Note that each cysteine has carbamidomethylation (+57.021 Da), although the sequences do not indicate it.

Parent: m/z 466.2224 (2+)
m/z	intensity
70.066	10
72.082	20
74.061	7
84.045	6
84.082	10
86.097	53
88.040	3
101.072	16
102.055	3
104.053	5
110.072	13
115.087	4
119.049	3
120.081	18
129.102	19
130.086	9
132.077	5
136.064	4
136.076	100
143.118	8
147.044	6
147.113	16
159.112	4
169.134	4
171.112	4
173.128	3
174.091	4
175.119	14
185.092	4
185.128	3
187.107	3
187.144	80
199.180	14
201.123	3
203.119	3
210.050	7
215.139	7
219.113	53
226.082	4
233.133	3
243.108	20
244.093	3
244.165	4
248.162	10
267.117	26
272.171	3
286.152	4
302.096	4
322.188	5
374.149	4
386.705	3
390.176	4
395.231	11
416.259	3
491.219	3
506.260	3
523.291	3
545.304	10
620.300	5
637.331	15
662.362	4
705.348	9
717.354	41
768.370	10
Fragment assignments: 74.06 immonium T | 84.05 immonium Q-NH3 | 84.08 immonium K-NH3 | 101.07 immonium Q | 104.05 immonium M | 120.08 immonium F | 129.10 y1-H2O | 130.09 y1-NH3 | 136.08 immonium Y | 147.11 y1 | 248.16 y2 | 267.12 a2 | 374.15 int. MNQ | 390.18 int. NQF | 395.23 y3 | 506.26 y4-NH3 | 523.29 y4 | 620.30 y5-NH3 | 637.33 y5 | 768.37 y6
Peptide candidates: {"YMNQFTK": 0.99}
Elemental formula: C42H62N10O12S | Calculated monoisotopic mass: 930.4269 Da | Explained intensity: 39% | Cleavages seen: 6 of 6

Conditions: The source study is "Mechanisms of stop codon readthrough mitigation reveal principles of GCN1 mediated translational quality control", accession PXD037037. The study covers Caenorhabditis elegans and Homo sapiens. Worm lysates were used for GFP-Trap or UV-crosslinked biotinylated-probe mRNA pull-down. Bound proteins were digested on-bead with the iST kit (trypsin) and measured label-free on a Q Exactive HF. Digested with trypsin. Tandem mass spectra were obtained on Q Exactive HF by means of HCD fragmentation.